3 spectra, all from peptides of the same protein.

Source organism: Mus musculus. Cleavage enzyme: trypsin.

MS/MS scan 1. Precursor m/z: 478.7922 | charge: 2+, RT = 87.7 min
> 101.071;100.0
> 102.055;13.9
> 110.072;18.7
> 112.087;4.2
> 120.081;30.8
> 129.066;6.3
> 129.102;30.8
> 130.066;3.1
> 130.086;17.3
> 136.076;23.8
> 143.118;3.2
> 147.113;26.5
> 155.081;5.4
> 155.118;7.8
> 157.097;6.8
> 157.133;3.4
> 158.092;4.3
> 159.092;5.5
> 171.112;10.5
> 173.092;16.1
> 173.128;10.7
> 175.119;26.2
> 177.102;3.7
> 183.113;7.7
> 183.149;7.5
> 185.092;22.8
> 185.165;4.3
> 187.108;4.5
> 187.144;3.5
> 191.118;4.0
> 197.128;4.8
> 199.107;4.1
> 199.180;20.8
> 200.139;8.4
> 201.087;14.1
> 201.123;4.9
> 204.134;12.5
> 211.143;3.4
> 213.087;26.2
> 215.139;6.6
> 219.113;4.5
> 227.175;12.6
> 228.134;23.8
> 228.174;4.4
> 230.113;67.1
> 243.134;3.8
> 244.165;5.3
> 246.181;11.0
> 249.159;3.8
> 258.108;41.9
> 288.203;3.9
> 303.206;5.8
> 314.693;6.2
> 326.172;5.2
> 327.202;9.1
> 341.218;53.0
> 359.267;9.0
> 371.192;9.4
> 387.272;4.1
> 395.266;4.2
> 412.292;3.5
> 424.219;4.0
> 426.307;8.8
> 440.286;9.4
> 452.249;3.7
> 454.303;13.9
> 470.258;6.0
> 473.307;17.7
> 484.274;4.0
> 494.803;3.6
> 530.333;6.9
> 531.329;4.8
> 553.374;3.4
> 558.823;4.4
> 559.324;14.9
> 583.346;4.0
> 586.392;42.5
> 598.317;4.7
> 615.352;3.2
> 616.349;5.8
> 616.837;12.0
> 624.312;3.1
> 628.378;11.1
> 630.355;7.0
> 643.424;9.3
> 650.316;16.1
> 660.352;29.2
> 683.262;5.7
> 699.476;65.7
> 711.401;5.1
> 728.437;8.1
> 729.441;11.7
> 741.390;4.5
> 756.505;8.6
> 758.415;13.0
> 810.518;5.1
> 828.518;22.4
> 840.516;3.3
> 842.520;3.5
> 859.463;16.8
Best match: (+57.02)-AEILNLVK (prob. 0.85)
Fragment matches:
101.071,a1
230.113,a2
699.476,y6
341.218,ILN internal
586.392,y5
258.108,b2
129.102,y1-H2O
147.113,y1
828.518,y7
473.307,y4
130.086,y1-NH3
454.303,ILNL internal
102.055,imm E
246.181,y2
371.192,b3
440.286,LNLV internal
327.202,NLV internal
359.267,y3
129.066,b1
470.258,EILN internal
711.401,b6
598.317,b5
484.274,b4

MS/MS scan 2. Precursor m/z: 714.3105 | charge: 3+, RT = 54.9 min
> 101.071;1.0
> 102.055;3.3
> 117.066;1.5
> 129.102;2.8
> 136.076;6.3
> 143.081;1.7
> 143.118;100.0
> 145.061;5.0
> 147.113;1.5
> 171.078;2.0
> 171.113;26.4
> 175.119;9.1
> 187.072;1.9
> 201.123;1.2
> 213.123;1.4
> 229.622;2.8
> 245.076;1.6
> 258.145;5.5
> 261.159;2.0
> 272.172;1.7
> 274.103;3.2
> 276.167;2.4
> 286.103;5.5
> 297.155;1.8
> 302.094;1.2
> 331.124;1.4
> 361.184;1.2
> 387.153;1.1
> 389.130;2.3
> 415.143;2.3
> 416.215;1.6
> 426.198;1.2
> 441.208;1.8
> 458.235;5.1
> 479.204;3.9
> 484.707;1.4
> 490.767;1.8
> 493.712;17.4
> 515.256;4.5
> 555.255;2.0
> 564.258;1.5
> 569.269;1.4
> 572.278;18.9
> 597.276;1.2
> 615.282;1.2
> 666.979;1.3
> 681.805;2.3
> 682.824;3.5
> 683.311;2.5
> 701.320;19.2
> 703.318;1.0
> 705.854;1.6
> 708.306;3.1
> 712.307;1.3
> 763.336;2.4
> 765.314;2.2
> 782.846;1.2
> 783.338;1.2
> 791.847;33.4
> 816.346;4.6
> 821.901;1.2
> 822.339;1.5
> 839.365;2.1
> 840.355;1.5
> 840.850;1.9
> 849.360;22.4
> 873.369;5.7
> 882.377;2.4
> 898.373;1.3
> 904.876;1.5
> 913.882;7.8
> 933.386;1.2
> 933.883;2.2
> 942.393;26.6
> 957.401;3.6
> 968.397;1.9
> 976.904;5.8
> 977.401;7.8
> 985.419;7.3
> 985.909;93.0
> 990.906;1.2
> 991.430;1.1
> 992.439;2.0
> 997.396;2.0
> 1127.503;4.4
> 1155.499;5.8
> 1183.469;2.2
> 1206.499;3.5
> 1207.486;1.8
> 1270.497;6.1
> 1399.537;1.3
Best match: GISGEDGYRGYP(+15.99)GDEGGPGER (prob. 0.90)
Fragment matches:
143.118,a2
985.909,y19 2+
791.847,y15 2+
942.393,y18 2+
171.113,b2
849.360,y16 2+
701.320,y7
572.278,y6
493.712,y10 2+
175.119,y1
913.882,y17 2+
977.401,y19-NH3 2+
136.076,imm Y
1155.499,b11
976.904,y19-H2O 2+
873.369,y9
286.103,P(+15.99)GD internal
258.145,b3
458.235,y4
145.061,SG internal
816.346,y8
515.256,y5
1127.503,a11
1206.499,y12
102.055,imm E
274.103,SGE internal
708.306,precursor-H2O 3+
229.622,y4 2+
683.311,y7-H2O
763.336,y14 2+
681.805,y13 2+
389.130,SGED internal
415.143,P(+15.99)GDE internal
933.883,y18-NH3 2+
171.078,P(+15.99)G internal
992.439,b10
555.255,y6-NH3
840.850,y16-NH3 2+
187.072,GE internal
968.397,y10-H2O
297.155,b4-H2O
441.208,y4-NH3
143.081,P(+15.99)G-CO internal
245.076,ED internal
904.876,y17-H2O 2+
117.066,SG-CO internal
840.355,y16-H2O 2+
484.707,y10-H2O 2+
426.198,b5-H2O
361.184,y3
782.846,y15-H2O 2+
783.338,y15-NH3 2+
201.123,IS internal
933.386,y18-H2O 2+

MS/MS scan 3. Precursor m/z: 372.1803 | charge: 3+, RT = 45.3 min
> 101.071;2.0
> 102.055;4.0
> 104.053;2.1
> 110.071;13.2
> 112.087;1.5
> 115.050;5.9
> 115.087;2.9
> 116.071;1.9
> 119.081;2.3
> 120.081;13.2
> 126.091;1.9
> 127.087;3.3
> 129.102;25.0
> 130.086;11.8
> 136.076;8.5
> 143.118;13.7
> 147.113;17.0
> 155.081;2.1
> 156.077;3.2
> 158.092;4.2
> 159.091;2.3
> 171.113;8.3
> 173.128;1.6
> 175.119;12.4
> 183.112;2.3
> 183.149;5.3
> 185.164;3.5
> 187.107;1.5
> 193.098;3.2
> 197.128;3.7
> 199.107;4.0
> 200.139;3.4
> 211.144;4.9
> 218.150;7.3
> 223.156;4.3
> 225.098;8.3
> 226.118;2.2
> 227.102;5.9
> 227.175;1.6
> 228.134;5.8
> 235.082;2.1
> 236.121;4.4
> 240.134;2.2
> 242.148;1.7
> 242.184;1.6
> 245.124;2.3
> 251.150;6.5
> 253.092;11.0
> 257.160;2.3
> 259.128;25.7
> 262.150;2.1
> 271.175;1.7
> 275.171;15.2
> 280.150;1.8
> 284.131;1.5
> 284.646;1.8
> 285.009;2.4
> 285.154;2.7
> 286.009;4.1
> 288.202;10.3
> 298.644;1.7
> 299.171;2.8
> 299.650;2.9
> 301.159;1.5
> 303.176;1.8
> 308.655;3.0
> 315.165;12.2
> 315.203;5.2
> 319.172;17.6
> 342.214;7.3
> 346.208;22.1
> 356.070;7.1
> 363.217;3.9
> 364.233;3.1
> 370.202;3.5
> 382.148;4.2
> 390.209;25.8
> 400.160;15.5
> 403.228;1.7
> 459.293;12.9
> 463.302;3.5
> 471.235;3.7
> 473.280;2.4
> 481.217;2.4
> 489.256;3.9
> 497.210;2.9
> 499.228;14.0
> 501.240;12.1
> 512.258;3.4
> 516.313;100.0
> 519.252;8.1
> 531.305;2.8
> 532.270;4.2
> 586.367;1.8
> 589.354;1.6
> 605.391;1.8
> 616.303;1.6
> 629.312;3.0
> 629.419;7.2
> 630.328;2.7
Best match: N(+0.98)HFVPEAGSR (prob. 0.99)
Fragment matches:
390.209,y4
319.172,y3
400.160,b3
499.228,b4
110.071,imm H
120.081,imm F
175.119,y1
501.240,y5-H2O
253.092,b2
225.098,a2
519.252,y5
382.148,b3-H2O
158.092,y1-NH3
102.055,imm E
471.235,a4
308.655,y6 2+
299.650,y6-H2O 2+
481.217,b4-H2O
245.124,y2-NH3
262.150,y2
235.082,b2-H2O
298.644,b5 2+
616.303,y6
112.087,imm R-NH3
301.159,y3-H2O

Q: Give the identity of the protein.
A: Collagen alpha-3(VI) chain (Col6a3, E9PWQ3).